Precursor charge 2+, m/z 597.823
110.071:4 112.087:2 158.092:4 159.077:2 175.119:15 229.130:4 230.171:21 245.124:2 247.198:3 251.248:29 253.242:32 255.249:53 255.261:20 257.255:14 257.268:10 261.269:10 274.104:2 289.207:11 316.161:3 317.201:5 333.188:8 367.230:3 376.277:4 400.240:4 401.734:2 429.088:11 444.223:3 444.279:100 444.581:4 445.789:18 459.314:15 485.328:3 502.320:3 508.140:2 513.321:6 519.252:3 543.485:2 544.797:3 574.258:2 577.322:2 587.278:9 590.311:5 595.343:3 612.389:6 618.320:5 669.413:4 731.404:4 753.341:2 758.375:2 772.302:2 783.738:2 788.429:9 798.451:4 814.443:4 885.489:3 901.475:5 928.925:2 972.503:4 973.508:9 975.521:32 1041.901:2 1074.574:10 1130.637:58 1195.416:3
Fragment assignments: cleaved tag (230.171), y1 (175.119), a1 (289.207), y3 (333.188), b3-64 (513.321), b4-64 (612.389), y6 (618.320), b1 (317.201), b2-64 (400.240), b6-64 (798.451), y7 (731.404), b5-64 (669.413), y2-17 (229.130), y1-17 (158.092), y8-64 (814.443), y5 (519.252), y3-17 (316.161), b7-64 (885.489), y4-18 (444.223), b3 (577.322), imm. R-17 (112.087)
Match: [TMT6plex]-SM[Oxidation]IVGESAR
Confidence: high, 90%
Formula: C46[13C]4H88N13[15N]O17S | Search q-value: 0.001 | Stretches of unproven order: G5-E6, S7-A8

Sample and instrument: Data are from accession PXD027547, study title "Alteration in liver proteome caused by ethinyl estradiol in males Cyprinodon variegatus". Species of origin: Cyprinodon variegatus. Experimental condition: run type: fraction series; material: liver; sex: male; TMT mix: 5 ethinyl estradiol 100 ng/L pools and 5 solvent control (DMSO) pools; time: 7 days exposure. Proteins were subjected to digestion with trypsin. For these measurements the instrument was LTQ Orbitrap Elite.